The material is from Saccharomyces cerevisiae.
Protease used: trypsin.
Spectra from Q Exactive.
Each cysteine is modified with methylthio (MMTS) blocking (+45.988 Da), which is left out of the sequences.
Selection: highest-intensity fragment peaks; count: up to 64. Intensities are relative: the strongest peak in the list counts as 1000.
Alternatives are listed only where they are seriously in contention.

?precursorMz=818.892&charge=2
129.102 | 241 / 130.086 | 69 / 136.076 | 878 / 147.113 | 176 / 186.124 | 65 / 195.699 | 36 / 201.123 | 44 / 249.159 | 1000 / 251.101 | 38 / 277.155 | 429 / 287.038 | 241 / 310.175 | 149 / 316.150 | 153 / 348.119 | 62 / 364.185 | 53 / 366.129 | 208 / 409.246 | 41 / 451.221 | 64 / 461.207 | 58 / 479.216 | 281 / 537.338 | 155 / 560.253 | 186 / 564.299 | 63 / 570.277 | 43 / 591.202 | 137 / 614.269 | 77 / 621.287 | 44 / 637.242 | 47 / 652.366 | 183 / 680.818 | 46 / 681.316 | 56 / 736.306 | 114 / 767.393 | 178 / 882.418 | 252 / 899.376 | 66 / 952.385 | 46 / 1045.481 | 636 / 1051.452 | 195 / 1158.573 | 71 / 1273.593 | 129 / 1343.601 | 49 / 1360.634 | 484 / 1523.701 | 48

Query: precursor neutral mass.
1635.769 Da, i.e. (m/z − 1.00728) × 2.

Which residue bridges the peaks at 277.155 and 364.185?
Delta = 87.030; match: serine (S) (residue mass 87.032).

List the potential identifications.
IYSDIYDDDKVYK (prob. 0.99)

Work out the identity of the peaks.
a2+ = 249.159, immonium Y = 136.076, y8+ = 1045.481, y11+ = 1360.634, b2+ = 277.155, b4+ = 479.216, y7+ = 882.418, y1-H2O+ = 129.102, int. YSD = 366.129, y5+ = 652.366, y6+ = 767.393, y1+ = 147.113, y4+ = 537.338, int. SDI = 316.150, y2+ = 310.175, y10+ = 1273.593, y9+ = 1158.573, y1-NH3+ = 130.086, a4+ = 451.221, int. YSD-H2O = 348.119, b4-H2O+ = 461.207, y11++ isotope = 681.316, b3+ = 364.185, y11-NH3+ = 1343.601, y12+ = 1523.701, y11++ = 680.818, y3+ = 409.246, int. YS = 251.101

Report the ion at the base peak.
It is a2+ at m/z 249.159: the first 2 residues (IY), charge 1+, minus CO.

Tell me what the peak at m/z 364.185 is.
What appears at m/z 364.185 is b3+, namely the first 3 residues (IYS), charge 1+.

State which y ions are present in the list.
y1, y2, y3, y4, y5, y6, y7, y8, y9, y10, y11 and y12.

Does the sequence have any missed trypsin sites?
1, after K10.